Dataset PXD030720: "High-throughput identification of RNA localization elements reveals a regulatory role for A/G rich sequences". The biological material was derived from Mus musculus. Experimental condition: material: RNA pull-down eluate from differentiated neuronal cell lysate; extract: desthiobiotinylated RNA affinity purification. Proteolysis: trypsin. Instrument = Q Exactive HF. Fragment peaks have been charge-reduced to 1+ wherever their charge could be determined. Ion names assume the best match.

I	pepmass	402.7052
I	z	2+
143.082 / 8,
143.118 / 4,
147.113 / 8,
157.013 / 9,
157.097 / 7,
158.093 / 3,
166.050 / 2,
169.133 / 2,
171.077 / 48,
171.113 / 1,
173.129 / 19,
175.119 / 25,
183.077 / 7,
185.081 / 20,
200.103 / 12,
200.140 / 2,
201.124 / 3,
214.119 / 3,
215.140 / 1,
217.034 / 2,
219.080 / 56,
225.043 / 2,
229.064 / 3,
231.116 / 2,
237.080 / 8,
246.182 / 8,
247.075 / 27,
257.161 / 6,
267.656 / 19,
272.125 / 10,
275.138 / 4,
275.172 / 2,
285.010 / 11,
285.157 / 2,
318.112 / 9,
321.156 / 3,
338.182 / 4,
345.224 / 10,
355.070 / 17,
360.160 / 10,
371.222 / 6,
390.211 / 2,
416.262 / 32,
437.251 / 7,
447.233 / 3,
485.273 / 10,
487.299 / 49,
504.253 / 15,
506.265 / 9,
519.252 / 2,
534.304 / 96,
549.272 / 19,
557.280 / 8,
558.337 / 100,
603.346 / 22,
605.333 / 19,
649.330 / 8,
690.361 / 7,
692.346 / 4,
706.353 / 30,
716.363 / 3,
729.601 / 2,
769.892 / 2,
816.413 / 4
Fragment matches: y1 (175.12) | y3 (345.22) | y4 (416.26) | y5 (487.30) | y6 (558.34) | b2 (247.08) | b3 (318.11) | y1-NH3 (158.09) | y2-NH3 (257.16) | b2-H2O (229.06) | a2 (219.08) | internal AAA (214.12) | internal AAAA (285.16)
Suggested sequence: DMAAAAVR
Match probability: 99%
Could also be: none
PTMs: none
Calculated monoisotopic mass: 803.3960 Da
Precursor mass error: -0.2 ppm
Explained intensity: 38%
Backbone bonds with an ion: 5 of 7
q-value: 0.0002
Protein match: RNA 3'-terminal phosphate cyclase (RtcA, Q9D7H3)
Residues: 209-216
Protein's organism: Mus musculus
Observed mass: 803.396 Da
Order not fixed by the main ion series: D1-M2, A6-V7